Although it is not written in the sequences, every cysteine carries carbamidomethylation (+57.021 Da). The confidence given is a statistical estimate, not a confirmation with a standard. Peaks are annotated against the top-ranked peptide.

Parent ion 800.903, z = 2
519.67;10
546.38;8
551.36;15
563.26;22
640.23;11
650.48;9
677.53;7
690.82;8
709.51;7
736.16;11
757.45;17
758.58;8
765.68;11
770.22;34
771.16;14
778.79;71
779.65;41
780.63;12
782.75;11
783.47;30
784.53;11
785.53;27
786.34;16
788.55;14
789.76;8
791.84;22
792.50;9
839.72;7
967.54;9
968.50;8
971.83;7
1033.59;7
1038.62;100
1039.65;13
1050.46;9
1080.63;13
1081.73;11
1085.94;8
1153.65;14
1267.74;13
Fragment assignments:
- 551.36: y4
- 650.48: y5
- 1038.62: y8
- 1153.65: y9
- 1267.74: y10
- 690.82: y11^2
- 563.26: b5
- 788.55: b7
- 1050.46: b9
- 546.38: b5-17
- 1033.59: b9-17
- 791.84: p-18^2
- 1039.65: y8 iso1
Assignment: YGLNDPQYVQYLK
Certainty: 0.99
Mods: none | Molecular formula: C75H109N17O22 | Monoisotopic mass: 1599.7933 Da | Bond coverage: 7 of 12 | From protein: Oligopeptide transport system permease protein AppB (appB, P42062) | Location: 55-67 | Precursor neutral mass: 1599.791 Da | Order taken from the database: Y1-G2, P6-Q7, Q10-K13

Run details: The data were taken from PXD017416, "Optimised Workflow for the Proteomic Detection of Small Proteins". Sample from Bacillus subtilis subsp. subtilis str. 168. Experimental condition: strain: 168 trp+; material: cells; extract: Lys-C digest; method: LTQ Orbitrap Elite, CID. The spectra were recorded with CID fragmentation. Fragment masses are of low resolution, good to about 0.5 m/z.